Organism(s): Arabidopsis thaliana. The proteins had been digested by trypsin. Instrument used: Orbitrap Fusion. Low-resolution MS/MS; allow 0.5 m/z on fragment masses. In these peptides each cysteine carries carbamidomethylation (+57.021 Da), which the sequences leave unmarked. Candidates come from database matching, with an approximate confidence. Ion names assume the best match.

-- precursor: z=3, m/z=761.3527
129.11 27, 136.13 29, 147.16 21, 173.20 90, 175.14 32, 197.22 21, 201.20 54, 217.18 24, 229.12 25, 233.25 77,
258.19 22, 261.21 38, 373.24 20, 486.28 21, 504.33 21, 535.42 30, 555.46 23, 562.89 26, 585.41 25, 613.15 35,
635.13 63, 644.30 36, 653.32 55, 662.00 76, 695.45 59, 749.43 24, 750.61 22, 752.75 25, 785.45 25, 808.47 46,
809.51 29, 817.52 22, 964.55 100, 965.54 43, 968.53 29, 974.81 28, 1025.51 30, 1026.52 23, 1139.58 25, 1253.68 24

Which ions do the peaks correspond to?
ion	m/z
y1	175.14
y4	535.42
y5	695.45
y6	808.47
y7	968.53
y8	1025.51
y9	1139.58
y10	1253.68
y12^2+	749.43
b2	201.20
b3	258.19
b8	785.45
a2	173.20
y6 isotope	809.51
y8 isotope	1026.52

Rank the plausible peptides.
SIGAEDIVMLNNGCLCCTVR, 0.99

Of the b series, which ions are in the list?
b2, b3 and b8.